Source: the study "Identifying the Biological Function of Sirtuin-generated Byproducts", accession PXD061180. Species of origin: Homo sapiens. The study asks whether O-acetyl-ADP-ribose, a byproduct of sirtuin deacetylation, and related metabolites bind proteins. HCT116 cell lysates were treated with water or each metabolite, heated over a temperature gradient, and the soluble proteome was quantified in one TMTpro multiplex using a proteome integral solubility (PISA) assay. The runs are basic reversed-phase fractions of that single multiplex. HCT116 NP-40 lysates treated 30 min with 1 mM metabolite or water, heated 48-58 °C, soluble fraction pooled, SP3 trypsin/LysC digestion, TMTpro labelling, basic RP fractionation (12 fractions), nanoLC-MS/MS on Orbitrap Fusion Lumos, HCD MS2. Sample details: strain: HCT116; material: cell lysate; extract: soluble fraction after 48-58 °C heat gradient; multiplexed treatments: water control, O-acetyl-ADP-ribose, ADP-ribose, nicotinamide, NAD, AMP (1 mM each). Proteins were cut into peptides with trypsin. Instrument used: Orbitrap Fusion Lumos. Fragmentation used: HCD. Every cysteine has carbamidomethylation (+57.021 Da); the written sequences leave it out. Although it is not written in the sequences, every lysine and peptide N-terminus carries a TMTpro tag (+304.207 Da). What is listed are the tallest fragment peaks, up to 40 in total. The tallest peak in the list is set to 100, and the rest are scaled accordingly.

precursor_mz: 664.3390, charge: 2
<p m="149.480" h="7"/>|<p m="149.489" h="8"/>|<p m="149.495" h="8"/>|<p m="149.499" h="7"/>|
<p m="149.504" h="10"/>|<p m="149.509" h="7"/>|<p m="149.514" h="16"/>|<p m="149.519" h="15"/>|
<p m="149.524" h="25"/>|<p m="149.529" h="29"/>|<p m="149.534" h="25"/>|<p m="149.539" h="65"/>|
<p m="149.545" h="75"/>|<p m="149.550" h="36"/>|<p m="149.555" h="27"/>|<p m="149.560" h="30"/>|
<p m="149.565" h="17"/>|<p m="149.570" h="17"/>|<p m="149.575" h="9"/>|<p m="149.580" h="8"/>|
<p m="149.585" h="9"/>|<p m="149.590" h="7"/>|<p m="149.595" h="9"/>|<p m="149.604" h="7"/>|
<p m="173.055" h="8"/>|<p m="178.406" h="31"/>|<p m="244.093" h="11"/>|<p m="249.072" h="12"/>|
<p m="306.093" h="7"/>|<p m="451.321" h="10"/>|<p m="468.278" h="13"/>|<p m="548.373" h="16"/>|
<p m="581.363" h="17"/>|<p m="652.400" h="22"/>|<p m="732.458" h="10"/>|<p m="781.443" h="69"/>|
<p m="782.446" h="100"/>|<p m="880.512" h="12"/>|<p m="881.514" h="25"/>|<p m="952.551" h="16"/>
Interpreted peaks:
- y2, 249.07
- y3, 306.09
- b1, 468.28
- b2, 581.36
- b3, 652.40
- b4, 781.44
- b5, 880.51
Top candidate: YLAEVAAGDD
Match confidence: confident, 99%
Could also be: none close
Chemical formula: C52[13C]7H91N11[15N]2O21
Bond coverage: 7 of 9
Protein match: 14-3-3 protein zeta/delta (YWHAZ, P63104)
Protein's organism: Homo sapiens
Neutral mass: 1326.663 Da
Cleavage: one end was not made by the enzyme
Residues the ladder does not order: none